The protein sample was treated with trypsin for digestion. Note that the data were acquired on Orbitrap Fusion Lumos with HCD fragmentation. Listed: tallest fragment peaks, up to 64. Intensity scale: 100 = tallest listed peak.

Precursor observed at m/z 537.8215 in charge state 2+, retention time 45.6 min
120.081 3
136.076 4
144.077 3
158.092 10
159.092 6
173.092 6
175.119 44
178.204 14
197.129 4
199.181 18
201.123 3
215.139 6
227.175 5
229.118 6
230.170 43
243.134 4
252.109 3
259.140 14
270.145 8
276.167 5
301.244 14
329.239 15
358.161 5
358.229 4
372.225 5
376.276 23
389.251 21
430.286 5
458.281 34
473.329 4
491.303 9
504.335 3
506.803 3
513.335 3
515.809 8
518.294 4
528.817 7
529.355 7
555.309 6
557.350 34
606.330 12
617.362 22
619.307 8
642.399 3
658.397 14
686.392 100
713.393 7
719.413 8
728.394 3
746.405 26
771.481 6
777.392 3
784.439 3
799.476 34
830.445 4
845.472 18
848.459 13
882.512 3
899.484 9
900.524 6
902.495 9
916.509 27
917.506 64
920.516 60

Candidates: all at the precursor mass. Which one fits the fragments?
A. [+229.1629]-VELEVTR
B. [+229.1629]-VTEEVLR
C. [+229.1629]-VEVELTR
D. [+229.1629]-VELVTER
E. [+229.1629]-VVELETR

C; [+229.1629]-VEVELTR. Count the b and y ions that match: 8 for A, 5 for B, 12 for C, 7 for D and 8 for E.

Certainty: near certain, 99%
Interpreted peaks: 175.12 y1 +R | 276.17 y2 +T | 389.25 y3 +L | 518.29 y4 +E | 617.36 y5 +V | 746.41 y6 +E | 329.24 b1 +[+229.1629]-V | 458.28 b2 +E | 557.35 b3 +V | 686.39 b4 +E | 799.48 b5 +L | 900.52 b6 +T | 158.09 y1-NH3 | 259.14 y2-NH3 | 372.23 y3-NH3 | 728.39 y6-H2O | 882.51 b6-H2O | 301.24 a1 | 430.29 a2 | 529.36 a3 | 658.40 a4 | 771.48 a5 | 528.82 prec-H2O 2+ | 197.13 internal-LT-H2O | 201.12 internal-EV-CO | 215.14 internal-LT | 229.12 internal-EV | 243.13 internal-EL | 358.16 internal-EVE | 230.17 intact tag